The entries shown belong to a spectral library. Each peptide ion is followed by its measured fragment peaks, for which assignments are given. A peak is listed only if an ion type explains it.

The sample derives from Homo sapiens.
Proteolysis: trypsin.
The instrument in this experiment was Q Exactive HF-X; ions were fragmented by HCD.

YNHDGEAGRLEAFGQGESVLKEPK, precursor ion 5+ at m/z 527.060
1) mass:186.086 | ab:19 | id:int(GQ)
2) mass:187.071 | ab:17 | id:int(GE)
3) mass:187.107 | ab:54 | id:y3++
4) mass:242.185 | ab:12 | id:int(LK)
5) mass:244.165 | ab:100 | id:y2
6) mass:252.107 | ab:14 | id:int(NH)
7) mass:355.194 | ab:18 | id:y3-H2O
8) mass:493.777 | ab:35 | id:y9++
9) mass:501.301 | ab:15 | id:y4
10) mass:549.289 | ab:20 | id:y10-NH3++
11) mass:586.320 | ab:46 | id:y11++
12) mass:613.262 | ab:16 | id:b11-NH3++
13) mass:614.380 | ab:29 | id:y5
14) mass:615.662 | ab:13 | id:y17+++
15) mass:621.777 | ab:53 | id:b11++
16) mass:640.291 | ab:12 | id:b18+++
17) mass:648.287 | ab:12 | id:b12-H2O++
18) mass:648.784 | ab:27 | id:b12-NH3++
19) mass:657.295 | ab:100 | id:b12++
20) mass:730.826 | ab:20 | id:b13++
21) mass:759.345 | ab:16 | id:b14++
22) mass:800.479 | ab:23 | id:y7
23) mass:986.552 | ab:15 | id:y9
Confidence in the match: 99%

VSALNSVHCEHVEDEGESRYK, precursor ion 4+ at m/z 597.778
1) mass:169.096 | ab:52 | id:b2-H2O
2) mass:187.108 | ab:100 | id:b2
3) mass:230.148 | ab:54 | id:a3
4) mass:240.132 | ab:50 | id:b3-H2O
5) mass:258.144 | ab:25 | id:b3
6) mass:553.307 | ab:33 | id:y4
7) mass:554.279 | ab:35 | id:b6-H2O
8) mass:589.280 | ab:29 | id:b11++
9) mass:673.282 | ab:59 | id:y17+++
10) mass:710.982 | ab:62 | id:y18+++
11) mass:734.662 | ab:83 | id:y19+++
12) mass:739.358 | ab:50 | id:y6
13) mass:763.683 | ab:91 | id:y20+++
14) mass:790.827 | ab:48 | id:y13++
15) mass:850.344 | ab:28 | id:y14-H2O++
16) mass:859.356 | ab:88 | id:y14++
17) mass:868.405 | ab:34 | id:y7
18) mass:908.883 | ab:32 | id:y15++
19) mass:909.400 | ab:38 | id:b17-H2O++
20) mass:952.405 | ab:56 | id:y16++
21) mass:966.405 | ab:68 | id:y8-NH3
22) mass:983.436 | ab:37 | id:y8
23) mass:1009.423 | ab:66 | id:y17++
24) mass:1112.469 | ab:53 | id:y9
Confidence in the match: 99%

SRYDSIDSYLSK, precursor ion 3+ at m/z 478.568
1) mass:129.102 | ab:40 | id:y1-H2O
2) mass:130.086 | ab:13 | id:y1-NH3
3) mass:136.076 | ab:61 | id:imm. Y
4) mass:147.113 | ab:23 | id:y1
5) mass:173.128 | ab:14 | id:int(SI-CO)
6) mass:201.124 | ab:10 | id:int(SI)
7) mass:216.135 | ab:7 | id:y2-H2O
8) mass:223.108 | ab:7 | id:int(SY-CO)
9) mass:227.114 | ab:8 | id:b2-NH3
10) mass:234.144 | ab:38 | id:y2
11) mass:244.140 | ab:8 | id:b2
12) mass:251.103 | ab:6 | id:int(SY)
13) mass:305.137 | ab:6 | id:b5++
14) mass:347.228 | ab:23 | id:y3
15) mass:348.119 | ab:19 | id:int(YDS-H2O)
16) mass:366.129 | ab:18 | id:int(YDS)
17) mass:510.291 | ab:10 | id:y4
18) mass:522.229 | ab:35 | id:b4
19) mass:581.266 | ab:16 | id:a5
20) mass:591.253 | ab:26 | id:b5-H2O
21) mass:597.325 | ab:26 | id:y5
22) mass:609.262 | ab:100 | id:b5
23) mass:694.347 | ab:18 | id:a6
24) mass:712.351 | ab:58 | id:y6
25) mass:722.344 | ab:10 | id:b6
Confidence in the match: 99%